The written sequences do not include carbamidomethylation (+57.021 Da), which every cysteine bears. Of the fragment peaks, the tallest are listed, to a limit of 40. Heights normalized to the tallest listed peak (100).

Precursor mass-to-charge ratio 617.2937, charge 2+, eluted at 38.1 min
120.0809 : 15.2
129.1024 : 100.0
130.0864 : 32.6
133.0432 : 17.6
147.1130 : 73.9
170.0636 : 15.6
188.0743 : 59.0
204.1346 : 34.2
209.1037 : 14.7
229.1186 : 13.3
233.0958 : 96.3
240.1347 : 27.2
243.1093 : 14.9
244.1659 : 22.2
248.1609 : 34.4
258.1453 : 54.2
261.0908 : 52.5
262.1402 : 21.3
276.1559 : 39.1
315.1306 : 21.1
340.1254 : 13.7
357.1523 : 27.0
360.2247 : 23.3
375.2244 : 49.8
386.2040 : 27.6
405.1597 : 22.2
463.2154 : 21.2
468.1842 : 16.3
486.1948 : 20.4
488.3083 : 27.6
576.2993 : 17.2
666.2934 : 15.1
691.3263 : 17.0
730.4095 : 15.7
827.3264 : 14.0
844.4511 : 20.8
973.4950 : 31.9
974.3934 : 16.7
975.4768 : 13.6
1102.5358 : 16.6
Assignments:
m/z 147.1130: y1
m/z 276.1559: y2
m/z 375.2244: y3
m/z 488.3083: y4
m/z 730.4095: y6
m/z 844.4511: y7
m/z 973.4950: y8
m/z 1102.5358: y9
m/z 261.0908: b2
m/z 129.1024: y1-H2O
m/z 130.0864: y1-NH3
m/z 258.1453: y2-H2O
m/z 233.0958: a2
m/z 229.1186: internal VE
m/z 243.1093: internal NQ
m/z 357.1523: internal NNQ
m/z 486.1948: internal ENNQ
Peptide call: MEENNQIVEK
Confidence in the match: very high
Modified residues: none
Error: +1.7 ppm
Intensity explained: 58%
Species: Fusobacterium nucleatum
Order taken from the database: N5-Q6

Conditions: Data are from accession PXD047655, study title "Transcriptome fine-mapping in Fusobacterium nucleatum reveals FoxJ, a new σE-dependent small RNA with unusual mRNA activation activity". The sample under study is from Fusobacterium nucleatum subsp. nucleatum ATCC 23726. Sample details: strain: ATCC 23726; material: cells; genome: NZ_CP028109.1. Protease for the digest: trypsin. MS2 spectra: HCD, acquired on Orbitrap Fusion.